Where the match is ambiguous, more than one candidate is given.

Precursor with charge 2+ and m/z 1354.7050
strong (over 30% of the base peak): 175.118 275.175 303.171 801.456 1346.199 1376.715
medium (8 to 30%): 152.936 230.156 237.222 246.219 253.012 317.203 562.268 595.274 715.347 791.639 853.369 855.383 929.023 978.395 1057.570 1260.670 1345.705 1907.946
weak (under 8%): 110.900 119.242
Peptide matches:
- [+26.0157]-YLYESGNPLLRPSYIDNVSLNVR, 40%
Observed mass: 2707.395 Da
Assigned peaks: 801.456 y7, 1346.199 precursor-NH3++, 275.175 a2, 303.171 b2, 175.118 y1, 1376.715 y12, 1907.946 b16, 1057.570 y19++, 595.274 b4, 1345.705 precursor-H2O++, 853.369 b7

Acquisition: Material from Prevotella intermedia ATCC 25611 = DSM 20706 was analysed. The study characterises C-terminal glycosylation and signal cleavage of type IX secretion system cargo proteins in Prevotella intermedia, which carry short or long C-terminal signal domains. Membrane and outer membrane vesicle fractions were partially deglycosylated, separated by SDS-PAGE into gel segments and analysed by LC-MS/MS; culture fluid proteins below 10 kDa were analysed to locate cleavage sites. Recorded for this sample: strain: ATCC 25611; medium: brain-heart infusion and tryptic soy broth with hemin, vitamin K and cysteine; time: 24 h growth. Protease: trypsin. Data were collected on Orbitrap Fusion Lumos.